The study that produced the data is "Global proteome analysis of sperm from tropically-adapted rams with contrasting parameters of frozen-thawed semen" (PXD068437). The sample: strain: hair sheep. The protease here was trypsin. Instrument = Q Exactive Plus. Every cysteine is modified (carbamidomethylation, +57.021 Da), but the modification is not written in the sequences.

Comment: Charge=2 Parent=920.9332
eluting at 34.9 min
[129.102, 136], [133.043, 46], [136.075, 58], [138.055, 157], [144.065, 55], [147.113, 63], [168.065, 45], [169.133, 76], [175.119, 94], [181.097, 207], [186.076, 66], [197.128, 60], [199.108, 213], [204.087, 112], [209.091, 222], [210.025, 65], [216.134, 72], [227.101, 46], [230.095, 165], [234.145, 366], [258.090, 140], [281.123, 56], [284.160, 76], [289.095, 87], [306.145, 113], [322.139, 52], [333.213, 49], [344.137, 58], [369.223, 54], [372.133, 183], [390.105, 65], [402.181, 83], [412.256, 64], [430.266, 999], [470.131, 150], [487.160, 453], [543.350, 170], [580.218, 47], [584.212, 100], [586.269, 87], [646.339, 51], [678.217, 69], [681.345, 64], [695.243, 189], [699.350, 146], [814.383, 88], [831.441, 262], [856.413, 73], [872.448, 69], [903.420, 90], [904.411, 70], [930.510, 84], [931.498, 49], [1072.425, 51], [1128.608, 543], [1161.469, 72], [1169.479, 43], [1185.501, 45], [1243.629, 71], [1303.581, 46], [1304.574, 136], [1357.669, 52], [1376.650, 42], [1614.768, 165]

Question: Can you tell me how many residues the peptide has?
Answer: The peptide is 16 residues long.

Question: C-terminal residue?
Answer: K = lysine.

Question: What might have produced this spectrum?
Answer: EPPCNDPTVCQLPVSK
How sure: 99%

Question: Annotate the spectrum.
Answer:
129.102: y1-H2O
133.043: imm(C(cam))
147.113: y1
169.133: PV-CO internal
197.128: PV internal
199.108: a2
209.091: b2-H2O
216.134: y2-H2O
227.101: b2
230.095: PC-CO internal
234.145: y2
258.090: PC internal
284.160: PVS internal
289.095: CQ internal
306.145: b3-H2O
333.213: y3
372.133: PCN internal
390.105: CND internal
402.181: CQL internal
412.256: y4-H2O
430.266: y4
487.160: PCND internal
543.350: y5
580.218: b5-H2O
584.212: PPCND internal
586.269: PTVCQ internal
695.243: b6-H2O
699.350: PTVCQL internal
831.441: y7
856.413: y15++
930.510: y8
1128.608: y10
1243.629: y11
1357.669: y12
1614.768: y14

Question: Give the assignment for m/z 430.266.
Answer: Ion: y4. m/z: 430.266. Corresponds to the last 4 residues (PVSK), charge 1+.

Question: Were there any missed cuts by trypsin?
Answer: None were missed.

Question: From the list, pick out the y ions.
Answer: y1, y2, y3, y4, y5, y7, y8, y10, y11, y12, y14 and y15.